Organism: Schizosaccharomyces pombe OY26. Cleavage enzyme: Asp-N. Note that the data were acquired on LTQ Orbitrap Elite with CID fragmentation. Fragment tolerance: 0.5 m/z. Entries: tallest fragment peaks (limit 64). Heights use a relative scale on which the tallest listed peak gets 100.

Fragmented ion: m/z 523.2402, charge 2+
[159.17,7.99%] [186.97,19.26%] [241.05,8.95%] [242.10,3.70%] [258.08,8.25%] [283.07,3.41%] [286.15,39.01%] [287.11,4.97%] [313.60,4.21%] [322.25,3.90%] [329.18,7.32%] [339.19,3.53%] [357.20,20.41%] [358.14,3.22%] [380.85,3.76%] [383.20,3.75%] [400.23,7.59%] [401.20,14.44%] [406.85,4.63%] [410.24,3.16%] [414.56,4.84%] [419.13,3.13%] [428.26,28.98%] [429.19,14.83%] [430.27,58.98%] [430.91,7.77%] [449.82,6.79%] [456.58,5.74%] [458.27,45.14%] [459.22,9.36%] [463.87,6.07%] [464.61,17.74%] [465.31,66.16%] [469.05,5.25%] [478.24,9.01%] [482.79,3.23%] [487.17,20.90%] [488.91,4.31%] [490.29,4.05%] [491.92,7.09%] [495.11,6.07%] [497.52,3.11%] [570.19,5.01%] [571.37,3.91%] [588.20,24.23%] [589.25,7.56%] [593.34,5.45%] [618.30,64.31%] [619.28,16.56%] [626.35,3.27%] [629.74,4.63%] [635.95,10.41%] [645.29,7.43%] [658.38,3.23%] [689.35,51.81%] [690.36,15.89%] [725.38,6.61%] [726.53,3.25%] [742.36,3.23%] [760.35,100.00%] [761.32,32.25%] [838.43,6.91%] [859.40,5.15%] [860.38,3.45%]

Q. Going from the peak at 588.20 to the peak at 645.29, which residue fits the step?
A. The spacing comes out at 57.09. That corresponds to glycine (G), residue mass 57.02.

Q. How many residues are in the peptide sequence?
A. A total of 10 residues.

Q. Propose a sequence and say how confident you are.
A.
  DAVAAC(cam)GPRE, 99%

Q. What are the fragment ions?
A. 760.35 y7+ | 618.30 y5+ | 430.27 y8++ | 689.35 y6+ | 458.27 y4+ | 286.15 b3+ | 761.32 y7+ isotope | 428.26 b5+ | 588.20 b6+ | 357.20 b4+ | 186.97 b2+ | 619.28 y5+ isotope | 690.36 y6+ isotope | 401.20 y3+ | 459.22 y4+ isotope | 258.08 a3+ | 159.17 a2+ | 400.23 a5+ | 589.25 b6+ isotope | 645.29 b7+ | 329.18 a4+ | 859.40 y8+ | 570.19 b6-H2O+ | 383.20 y3-H2O+ | 339.19 b4-H2O+ | 860.38 y8+ isotope | 358.14 b4+ isotope | 410.24 b5-H2O+

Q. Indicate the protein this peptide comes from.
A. Small ribosomal subunit protein uS7A (rps5, O14277), residues 113 to 122; it is shared, with other genes numbering 1.

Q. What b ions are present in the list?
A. b2, b3, b4, b5, b6 and b7.

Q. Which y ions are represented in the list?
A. y3, y4, y5, y6, y7 and y8.

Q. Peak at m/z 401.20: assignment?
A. That's y3+ at m/z 401.20, in other words the last 3 residues (PRE), charge 1+.